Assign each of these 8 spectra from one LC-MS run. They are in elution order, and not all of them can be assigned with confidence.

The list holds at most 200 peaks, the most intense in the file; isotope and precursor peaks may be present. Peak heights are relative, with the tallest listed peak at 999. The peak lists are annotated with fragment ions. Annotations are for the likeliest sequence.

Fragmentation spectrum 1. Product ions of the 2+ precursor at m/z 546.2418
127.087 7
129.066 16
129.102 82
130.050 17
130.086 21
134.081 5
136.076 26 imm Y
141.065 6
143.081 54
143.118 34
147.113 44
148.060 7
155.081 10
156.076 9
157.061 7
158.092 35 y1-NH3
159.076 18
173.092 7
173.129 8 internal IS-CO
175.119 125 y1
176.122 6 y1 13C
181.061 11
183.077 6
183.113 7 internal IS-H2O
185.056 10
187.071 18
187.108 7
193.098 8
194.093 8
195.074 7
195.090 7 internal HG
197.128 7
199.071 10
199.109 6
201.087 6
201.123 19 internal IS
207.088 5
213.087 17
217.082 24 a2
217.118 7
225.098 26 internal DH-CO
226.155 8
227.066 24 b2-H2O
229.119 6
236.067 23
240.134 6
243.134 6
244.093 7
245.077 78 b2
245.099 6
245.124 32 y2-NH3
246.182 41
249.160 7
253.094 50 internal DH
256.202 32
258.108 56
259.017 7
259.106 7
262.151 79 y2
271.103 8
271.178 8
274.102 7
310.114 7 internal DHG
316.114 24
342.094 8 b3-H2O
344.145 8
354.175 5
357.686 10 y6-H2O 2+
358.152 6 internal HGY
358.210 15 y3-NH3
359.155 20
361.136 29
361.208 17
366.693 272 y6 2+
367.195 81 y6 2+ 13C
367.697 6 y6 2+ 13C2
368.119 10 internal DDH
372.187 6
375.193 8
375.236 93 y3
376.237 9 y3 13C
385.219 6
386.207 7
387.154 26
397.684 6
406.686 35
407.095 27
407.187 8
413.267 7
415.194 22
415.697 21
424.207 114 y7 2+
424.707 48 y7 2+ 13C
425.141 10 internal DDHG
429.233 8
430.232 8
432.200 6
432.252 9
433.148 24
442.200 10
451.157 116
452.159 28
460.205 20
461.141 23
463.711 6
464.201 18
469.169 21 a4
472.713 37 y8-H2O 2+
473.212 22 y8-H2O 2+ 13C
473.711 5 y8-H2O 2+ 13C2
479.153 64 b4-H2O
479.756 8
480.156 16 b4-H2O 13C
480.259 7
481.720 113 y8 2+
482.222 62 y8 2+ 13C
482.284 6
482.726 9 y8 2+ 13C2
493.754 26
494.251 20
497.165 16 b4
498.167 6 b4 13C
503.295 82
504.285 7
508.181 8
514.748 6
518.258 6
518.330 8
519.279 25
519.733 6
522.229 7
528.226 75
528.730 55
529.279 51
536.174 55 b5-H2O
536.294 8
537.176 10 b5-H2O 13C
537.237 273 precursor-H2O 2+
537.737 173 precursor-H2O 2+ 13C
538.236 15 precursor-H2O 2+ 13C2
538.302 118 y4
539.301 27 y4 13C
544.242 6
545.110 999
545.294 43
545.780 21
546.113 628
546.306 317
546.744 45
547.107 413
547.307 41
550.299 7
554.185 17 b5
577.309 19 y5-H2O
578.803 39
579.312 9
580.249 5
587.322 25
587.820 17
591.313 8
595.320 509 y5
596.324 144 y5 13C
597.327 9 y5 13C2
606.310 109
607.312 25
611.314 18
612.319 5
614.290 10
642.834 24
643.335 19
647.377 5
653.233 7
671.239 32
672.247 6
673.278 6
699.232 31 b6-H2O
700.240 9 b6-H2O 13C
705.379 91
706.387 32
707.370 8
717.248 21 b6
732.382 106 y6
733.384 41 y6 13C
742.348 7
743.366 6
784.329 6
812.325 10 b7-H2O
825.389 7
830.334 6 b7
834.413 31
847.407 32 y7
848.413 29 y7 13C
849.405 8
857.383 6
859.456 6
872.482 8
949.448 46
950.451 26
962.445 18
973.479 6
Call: Q[Deamidated]DDHGYISR
Confidence: 0.99
Formula: C45H66N14O18
Monoisotopic mass: 1090.4680 Da
Cleavages seen: 8 of 8
Measured neutral mass: 1090.469 Da

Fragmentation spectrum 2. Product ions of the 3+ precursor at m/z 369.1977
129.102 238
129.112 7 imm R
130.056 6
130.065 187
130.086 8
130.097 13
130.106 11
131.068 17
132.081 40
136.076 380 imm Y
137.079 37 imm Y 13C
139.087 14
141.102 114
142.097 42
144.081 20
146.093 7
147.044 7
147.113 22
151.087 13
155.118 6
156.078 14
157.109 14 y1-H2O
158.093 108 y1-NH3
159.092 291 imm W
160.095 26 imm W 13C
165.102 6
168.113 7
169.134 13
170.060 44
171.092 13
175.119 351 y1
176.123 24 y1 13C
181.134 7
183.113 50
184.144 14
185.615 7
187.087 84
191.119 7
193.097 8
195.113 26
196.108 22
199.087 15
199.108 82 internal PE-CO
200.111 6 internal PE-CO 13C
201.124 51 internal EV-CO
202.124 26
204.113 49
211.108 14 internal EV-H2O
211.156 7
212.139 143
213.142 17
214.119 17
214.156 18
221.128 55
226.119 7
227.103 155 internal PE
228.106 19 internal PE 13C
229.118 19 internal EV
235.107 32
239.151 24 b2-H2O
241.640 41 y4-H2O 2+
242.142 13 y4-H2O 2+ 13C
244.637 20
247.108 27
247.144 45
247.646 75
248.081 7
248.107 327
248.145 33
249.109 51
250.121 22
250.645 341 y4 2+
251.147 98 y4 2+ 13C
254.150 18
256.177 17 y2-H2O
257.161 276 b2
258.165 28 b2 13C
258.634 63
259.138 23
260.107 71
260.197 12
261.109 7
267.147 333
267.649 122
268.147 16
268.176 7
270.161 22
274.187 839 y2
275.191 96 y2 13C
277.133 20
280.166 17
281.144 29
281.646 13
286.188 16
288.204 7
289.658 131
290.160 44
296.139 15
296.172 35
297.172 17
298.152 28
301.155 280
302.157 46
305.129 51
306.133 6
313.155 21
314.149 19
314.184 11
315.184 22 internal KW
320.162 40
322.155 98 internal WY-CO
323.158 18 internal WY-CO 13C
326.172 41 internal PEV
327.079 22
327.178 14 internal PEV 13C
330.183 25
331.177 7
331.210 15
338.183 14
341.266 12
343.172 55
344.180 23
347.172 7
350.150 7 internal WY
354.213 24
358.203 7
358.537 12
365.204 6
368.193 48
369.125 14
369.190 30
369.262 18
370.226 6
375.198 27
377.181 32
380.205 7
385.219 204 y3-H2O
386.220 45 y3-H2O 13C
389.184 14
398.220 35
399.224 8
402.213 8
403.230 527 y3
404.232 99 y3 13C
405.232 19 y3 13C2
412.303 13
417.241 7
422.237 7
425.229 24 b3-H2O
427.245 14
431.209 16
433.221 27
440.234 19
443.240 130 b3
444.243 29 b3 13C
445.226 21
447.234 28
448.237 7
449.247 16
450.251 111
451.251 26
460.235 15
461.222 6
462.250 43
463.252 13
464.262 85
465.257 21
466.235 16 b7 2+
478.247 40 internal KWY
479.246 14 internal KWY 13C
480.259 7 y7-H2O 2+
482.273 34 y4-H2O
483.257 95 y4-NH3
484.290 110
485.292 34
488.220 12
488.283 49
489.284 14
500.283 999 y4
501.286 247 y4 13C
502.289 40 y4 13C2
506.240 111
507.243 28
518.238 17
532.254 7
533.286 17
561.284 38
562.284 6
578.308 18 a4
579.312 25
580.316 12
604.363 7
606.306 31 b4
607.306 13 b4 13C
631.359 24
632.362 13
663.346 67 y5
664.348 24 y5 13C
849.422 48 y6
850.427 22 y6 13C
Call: [Carbamidomethyl]-AKWYPEVR
Confidence: 0.70
Measured neutral mass: 1104.571 Da

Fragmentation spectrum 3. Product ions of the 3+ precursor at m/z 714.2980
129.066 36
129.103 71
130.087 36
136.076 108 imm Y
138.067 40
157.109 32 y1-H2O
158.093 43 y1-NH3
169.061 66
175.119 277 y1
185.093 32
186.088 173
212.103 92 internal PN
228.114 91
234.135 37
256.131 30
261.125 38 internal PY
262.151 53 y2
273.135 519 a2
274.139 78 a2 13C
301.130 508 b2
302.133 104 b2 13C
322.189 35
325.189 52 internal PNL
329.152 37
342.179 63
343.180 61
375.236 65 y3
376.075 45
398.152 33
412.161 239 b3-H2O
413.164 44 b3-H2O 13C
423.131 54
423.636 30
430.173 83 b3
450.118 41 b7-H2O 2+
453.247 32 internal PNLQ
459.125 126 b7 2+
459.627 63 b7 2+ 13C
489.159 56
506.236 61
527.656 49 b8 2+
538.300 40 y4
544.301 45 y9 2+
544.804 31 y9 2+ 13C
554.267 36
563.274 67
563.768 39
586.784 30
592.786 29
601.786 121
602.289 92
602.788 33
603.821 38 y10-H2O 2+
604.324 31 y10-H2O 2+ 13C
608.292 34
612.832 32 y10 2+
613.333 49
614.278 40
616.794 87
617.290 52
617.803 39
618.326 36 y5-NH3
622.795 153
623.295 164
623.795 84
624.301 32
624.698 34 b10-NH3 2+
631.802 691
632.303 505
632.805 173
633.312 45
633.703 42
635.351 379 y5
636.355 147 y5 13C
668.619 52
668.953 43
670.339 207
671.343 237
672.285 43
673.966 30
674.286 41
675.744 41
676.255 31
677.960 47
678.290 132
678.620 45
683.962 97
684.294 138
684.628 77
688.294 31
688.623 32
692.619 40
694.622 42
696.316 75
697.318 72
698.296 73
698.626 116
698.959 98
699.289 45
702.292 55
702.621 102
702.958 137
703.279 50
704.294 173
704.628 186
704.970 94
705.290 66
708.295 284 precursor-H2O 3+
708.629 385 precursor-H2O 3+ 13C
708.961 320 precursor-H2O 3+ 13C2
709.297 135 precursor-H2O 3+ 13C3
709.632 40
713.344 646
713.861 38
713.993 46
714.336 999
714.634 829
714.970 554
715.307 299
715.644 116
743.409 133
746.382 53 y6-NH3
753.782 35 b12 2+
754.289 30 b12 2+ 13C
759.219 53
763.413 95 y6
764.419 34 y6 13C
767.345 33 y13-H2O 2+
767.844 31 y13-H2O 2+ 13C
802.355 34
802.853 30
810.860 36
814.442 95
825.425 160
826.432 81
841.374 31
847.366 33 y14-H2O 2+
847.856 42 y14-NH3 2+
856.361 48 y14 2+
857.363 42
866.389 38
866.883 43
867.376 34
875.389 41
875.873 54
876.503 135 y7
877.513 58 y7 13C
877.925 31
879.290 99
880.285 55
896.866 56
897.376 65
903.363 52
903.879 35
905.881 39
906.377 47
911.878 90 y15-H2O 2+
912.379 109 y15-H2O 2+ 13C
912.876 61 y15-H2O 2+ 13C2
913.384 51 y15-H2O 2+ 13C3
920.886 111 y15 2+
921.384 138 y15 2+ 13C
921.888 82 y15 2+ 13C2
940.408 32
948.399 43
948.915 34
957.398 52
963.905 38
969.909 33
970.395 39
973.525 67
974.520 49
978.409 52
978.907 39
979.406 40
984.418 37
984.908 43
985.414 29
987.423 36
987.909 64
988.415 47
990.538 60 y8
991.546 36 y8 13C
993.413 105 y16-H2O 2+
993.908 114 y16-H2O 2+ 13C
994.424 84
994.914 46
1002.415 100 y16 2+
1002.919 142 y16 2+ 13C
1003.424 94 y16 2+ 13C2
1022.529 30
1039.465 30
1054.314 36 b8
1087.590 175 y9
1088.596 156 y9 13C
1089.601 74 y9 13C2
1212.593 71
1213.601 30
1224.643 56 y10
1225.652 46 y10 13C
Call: HYEC[Carbamidomethyl]SSDHPNLQPYLSR + a calcium ion in place of two protons (+37.947 Da) (site open)
Confidence: 0.90
Measured neutral mass: 2139.872 Da

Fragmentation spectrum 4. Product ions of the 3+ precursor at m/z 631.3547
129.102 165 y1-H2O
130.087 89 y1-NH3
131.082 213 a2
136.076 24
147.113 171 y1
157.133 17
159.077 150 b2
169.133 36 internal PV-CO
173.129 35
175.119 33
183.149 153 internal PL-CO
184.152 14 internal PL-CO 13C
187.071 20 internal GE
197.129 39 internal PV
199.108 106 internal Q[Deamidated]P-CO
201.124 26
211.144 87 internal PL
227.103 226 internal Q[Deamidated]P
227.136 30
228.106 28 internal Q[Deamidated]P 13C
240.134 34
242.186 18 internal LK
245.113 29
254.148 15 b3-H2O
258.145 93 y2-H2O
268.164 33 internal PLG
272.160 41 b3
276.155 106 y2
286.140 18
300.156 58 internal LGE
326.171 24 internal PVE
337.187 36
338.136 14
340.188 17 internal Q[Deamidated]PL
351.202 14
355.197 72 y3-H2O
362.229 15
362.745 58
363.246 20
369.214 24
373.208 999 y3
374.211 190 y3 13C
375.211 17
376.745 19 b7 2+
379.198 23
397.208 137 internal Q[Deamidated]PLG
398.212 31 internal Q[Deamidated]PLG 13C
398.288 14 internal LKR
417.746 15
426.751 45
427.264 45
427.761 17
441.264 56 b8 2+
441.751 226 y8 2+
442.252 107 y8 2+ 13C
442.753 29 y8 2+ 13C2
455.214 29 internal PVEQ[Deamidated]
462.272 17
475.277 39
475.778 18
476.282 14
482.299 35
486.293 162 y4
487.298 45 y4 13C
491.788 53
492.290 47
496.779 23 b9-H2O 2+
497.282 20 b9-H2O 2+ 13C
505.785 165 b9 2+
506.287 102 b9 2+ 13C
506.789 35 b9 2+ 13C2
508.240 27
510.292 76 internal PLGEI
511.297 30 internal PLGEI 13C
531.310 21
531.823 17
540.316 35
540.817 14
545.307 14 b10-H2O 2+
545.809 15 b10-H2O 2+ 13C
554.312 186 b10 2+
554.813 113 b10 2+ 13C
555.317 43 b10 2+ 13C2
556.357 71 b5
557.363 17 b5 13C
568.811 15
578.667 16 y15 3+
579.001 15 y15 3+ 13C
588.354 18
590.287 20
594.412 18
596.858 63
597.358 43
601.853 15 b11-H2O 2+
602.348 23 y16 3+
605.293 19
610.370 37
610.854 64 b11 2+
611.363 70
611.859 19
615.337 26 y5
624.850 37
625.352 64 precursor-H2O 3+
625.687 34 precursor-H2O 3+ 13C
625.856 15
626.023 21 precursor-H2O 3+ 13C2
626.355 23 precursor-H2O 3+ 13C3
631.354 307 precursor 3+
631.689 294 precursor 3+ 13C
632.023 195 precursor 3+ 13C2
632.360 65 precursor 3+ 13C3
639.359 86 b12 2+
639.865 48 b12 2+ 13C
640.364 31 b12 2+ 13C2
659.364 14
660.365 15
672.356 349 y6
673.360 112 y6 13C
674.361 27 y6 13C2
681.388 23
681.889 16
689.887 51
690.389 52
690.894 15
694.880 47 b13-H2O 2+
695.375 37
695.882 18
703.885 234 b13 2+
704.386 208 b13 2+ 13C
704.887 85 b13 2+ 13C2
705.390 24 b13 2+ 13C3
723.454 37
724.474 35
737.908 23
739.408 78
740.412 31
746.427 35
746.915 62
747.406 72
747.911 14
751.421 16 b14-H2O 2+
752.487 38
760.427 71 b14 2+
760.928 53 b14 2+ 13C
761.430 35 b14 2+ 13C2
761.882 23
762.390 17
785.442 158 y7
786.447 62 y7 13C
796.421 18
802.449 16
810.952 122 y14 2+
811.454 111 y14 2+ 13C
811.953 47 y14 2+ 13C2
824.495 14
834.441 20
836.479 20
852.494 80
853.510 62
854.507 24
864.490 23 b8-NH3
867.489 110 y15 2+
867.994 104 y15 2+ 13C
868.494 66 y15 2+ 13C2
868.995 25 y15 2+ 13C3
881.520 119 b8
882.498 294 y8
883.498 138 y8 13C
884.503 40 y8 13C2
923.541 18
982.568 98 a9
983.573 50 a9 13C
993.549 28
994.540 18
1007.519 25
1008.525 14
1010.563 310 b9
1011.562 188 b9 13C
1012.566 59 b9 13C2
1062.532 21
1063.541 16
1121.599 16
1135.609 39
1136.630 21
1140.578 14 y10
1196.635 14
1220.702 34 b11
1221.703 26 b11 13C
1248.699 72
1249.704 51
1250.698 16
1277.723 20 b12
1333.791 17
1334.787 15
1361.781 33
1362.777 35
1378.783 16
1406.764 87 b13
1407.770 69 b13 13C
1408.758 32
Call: SALKRPVEQ[Deamidated]PLGEIPEK
Confidence: 0.99
Formula: C84H142N22O27
Monoisotopic mass: 1891.0415 Da
Cleavages seen: 14 of 16
Measured neutral mass: 1891.042 Da

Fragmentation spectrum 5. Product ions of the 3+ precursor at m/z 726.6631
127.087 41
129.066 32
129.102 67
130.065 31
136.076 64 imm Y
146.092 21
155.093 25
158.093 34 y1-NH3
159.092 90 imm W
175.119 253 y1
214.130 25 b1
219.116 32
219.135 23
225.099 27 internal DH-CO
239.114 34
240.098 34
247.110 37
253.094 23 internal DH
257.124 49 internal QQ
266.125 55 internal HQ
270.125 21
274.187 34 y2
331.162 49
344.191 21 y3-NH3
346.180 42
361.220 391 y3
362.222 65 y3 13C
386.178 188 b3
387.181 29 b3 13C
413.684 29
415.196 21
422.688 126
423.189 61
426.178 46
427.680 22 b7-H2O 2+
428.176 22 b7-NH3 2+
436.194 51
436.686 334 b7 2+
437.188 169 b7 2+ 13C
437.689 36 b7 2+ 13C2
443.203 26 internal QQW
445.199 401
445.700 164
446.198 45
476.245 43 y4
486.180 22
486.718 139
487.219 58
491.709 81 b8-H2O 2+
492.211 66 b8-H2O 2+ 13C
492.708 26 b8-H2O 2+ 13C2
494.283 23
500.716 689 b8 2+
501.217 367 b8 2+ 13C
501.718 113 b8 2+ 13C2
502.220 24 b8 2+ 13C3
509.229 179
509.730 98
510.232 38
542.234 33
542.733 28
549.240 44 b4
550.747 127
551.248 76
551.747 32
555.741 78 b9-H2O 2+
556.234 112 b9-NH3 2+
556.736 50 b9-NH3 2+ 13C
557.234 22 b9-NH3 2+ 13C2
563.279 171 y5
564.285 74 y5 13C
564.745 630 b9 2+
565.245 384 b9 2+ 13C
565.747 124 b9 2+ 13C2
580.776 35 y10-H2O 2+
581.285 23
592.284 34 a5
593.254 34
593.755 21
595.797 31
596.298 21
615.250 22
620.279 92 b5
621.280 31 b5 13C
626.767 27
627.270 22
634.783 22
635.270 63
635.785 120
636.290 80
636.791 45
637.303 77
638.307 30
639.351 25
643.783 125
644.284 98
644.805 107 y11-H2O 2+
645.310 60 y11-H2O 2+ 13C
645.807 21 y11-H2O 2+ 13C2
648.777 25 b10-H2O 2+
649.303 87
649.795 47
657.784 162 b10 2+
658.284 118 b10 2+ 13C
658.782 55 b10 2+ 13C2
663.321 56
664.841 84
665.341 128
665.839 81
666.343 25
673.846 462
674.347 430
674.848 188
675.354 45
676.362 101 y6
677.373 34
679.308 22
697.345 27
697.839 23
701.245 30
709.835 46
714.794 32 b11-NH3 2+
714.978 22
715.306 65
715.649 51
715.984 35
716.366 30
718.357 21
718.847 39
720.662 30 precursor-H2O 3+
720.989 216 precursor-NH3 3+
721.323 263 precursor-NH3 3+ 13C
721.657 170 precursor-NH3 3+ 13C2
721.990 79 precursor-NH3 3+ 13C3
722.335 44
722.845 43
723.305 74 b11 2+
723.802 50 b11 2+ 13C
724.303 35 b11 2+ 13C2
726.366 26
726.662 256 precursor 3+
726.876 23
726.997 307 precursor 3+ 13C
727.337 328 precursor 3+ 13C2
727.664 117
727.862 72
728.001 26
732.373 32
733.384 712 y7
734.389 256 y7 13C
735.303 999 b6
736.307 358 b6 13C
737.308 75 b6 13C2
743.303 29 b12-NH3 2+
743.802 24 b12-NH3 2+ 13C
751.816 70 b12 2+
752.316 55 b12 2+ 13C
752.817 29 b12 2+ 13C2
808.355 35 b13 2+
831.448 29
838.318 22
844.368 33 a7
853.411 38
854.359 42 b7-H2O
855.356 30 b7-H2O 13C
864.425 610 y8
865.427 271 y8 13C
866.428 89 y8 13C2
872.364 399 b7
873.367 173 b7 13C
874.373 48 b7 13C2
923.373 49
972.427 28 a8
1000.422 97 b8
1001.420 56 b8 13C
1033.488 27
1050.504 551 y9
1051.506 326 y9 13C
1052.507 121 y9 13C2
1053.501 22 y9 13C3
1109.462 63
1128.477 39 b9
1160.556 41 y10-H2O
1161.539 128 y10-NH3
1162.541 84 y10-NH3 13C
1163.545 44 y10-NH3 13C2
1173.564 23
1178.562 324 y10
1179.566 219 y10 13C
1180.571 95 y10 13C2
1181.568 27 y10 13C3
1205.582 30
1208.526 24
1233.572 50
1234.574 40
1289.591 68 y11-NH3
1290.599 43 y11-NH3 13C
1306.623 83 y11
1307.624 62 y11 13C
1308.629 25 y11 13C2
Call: [Carbamidomethyl]-RGDYADHQQWMGLSDSVR
Confidence: 0.40
Competing matches: RGD[Carbamidomethyl]YADHQQWMGLSDSVR [0.25]
The site of the modification is ambiguous.
Measured neutral mass: 2176.967 Da

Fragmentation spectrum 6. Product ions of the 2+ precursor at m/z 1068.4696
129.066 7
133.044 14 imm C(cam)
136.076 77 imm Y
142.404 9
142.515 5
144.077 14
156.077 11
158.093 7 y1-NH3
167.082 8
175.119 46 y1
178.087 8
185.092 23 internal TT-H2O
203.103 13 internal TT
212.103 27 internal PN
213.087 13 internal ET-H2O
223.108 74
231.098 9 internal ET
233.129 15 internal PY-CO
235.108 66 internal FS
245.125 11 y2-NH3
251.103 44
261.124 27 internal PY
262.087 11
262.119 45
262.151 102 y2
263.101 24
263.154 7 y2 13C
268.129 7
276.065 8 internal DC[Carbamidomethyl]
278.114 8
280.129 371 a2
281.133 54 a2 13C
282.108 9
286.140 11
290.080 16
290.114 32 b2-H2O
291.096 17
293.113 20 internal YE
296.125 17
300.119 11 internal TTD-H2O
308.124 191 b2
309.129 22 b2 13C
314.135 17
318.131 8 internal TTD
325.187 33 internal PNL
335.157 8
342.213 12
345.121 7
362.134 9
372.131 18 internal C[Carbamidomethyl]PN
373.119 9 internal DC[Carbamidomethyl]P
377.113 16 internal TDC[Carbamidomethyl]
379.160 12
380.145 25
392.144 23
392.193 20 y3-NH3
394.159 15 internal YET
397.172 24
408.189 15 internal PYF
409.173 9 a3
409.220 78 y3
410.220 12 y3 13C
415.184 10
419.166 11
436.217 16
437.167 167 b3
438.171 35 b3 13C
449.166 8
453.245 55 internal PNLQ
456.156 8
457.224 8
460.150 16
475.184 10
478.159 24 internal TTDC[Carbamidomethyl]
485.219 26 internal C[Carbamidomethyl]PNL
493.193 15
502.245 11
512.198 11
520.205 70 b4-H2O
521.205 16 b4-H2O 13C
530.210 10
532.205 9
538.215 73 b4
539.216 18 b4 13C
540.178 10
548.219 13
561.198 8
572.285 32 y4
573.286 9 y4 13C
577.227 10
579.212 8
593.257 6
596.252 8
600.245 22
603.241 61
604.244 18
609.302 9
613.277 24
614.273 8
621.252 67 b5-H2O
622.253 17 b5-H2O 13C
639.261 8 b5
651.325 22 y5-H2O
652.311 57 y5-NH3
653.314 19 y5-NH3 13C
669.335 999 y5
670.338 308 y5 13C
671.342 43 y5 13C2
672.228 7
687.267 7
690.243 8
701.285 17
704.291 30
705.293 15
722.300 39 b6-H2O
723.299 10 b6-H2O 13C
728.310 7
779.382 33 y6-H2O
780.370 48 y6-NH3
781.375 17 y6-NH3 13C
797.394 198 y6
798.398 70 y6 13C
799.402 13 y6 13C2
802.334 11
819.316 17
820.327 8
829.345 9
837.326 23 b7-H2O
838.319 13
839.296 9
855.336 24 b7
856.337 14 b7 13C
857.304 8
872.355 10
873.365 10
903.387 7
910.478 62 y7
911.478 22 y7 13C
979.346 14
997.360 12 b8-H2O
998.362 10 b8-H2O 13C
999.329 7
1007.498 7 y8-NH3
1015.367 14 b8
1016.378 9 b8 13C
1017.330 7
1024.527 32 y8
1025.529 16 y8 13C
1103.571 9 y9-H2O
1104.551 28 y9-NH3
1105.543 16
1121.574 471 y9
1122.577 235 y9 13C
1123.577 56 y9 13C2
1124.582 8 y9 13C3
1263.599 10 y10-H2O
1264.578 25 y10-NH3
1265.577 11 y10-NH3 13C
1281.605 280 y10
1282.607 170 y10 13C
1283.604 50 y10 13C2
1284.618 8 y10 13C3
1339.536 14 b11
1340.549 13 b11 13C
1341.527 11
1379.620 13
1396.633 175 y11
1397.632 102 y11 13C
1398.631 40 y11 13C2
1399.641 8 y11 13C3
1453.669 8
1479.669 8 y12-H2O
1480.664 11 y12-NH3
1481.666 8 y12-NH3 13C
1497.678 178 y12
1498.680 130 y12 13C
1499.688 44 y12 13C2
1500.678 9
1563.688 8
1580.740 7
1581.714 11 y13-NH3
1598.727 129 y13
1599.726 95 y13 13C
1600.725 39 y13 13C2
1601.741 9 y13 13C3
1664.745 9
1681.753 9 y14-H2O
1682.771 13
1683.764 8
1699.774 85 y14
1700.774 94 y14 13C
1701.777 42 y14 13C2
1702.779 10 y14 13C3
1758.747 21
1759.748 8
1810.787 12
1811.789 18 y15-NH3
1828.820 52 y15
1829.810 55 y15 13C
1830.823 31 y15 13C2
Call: [Carbamidomethyl]-SYETTTDC[Carbamidomethyl]PNLQPYFSR
Confidence: 0.65
Measured neutral mass: 2134.925 Da

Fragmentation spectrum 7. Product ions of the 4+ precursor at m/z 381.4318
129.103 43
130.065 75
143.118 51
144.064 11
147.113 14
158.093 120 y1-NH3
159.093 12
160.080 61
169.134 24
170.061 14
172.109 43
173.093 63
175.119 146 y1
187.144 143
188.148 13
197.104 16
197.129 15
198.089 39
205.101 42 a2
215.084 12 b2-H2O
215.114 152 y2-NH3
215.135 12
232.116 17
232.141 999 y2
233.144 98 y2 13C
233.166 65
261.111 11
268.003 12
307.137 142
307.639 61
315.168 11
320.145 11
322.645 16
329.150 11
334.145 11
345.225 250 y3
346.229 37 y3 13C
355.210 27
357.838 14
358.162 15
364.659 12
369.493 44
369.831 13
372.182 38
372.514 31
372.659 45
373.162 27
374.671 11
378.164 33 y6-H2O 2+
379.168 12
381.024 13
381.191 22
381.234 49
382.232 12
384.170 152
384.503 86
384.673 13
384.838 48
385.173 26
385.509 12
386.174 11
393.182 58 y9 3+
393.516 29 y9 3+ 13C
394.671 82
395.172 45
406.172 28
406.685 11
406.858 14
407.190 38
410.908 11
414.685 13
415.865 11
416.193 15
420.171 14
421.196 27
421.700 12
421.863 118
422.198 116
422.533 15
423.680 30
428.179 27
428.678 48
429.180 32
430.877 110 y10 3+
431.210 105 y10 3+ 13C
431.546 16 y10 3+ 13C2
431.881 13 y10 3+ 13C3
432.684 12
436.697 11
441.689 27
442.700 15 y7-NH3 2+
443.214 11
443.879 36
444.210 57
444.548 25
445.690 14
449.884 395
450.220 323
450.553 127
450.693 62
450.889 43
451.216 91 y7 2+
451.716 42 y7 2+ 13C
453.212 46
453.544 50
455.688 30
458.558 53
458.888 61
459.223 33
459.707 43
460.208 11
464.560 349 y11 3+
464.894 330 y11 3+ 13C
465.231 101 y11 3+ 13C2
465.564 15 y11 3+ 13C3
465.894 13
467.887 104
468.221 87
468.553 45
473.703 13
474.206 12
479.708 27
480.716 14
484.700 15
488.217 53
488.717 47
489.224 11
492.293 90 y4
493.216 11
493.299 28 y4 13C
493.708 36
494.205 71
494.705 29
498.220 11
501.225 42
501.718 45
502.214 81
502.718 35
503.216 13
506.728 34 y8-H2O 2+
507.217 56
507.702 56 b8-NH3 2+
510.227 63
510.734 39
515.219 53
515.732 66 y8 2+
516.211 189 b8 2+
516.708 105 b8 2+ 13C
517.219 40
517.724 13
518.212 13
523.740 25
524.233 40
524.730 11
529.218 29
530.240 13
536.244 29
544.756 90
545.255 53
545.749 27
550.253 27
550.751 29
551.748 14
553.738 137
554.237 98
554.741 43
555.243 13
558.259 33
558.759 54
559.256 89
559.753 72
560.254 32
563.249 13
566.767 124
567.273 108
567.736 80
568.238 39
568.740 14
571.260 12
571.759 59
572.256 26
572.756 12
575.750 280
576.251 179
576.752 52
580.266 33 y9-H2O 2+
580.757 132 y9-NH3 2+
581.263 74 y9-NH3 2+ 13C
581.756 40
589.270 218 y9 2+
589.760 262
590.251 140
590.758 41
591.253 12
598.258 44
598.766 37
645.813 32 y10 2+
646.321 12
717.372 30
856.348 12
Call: MTIFEKENFIGR with a calcium ion in place of two protons (+37.947 Da); the site is not settled
Confidence: 0.90
Measured neutral mass: 1521.698 Da

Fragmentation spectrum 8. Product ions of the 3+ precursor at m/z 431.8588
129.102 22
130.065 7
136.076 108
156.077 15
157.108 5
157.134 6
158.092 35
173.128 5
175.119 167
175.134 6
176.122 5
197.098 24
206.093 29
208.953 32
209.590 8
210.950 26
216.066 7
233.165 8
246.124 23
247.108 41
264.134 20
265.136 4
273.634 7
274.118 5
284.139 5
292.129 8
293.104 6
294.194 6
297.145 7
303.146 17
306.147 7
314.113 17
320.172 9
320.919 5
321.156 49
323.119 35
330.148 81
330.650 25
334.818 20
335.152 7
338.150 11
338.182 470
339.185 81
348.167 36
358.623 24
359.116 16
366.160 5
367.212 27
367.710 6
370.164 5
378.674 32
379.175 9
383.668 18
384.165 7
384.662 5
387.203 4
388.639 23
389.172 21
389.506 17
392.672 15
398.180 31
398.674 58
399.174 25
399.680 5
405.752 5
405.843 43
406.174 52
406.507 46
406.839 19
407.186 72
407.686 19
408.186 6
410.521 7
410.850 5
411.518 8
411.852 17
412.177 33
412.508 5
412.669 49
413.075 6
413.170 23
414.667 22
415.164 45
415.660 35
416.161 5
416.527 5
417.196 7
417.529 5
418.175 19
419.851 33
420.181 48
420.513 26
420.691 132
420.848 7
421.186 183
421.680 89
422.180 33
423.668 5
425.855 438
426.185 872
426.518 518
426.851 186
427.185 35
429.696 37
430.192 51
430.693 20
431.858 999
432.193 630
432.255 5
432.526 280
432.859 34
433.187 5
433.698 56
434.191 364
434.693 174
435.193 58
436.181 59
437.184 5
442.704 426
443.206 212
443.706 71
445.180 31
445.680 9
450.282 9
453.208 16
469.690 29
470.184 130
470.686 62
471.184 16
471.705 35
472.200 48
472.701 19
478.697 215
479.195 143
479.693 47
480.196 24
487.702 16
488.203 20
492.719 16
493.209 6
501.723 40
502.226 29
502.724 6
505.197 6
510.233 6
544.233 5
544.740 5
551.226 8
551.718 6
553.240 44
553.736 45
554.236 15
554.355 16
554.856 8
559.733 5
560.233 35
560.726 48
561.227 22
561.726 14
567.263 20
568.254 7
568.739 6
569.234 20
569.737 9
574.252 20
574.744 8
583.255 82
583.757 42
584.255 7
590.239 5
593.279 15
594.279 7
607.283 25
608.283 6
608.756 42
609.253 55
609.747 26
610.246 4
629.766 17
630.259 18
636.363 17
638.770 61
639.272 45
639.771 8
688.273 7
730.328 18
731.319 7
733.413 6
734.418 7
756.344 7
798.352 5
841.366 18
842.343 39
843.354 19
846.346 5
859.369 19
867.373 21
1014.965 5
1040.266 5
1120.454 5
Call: unknown
Measured neutral mass: 1292.555 Da

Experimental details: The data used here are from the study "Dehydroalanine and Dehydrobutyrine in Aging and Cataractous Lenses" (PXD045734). In terms of species, the sample is from Homo sapiens. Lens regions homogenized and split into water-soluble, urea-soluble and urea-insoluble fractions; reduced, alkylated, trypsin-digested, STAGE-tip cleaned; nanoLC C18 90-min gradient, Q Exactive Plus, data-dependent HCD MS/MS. Conditions of this sample: material: lens fiber cells; extract: urea-insoluble fraction. The sample was digested using trypsin. The fragmentation method was HCD.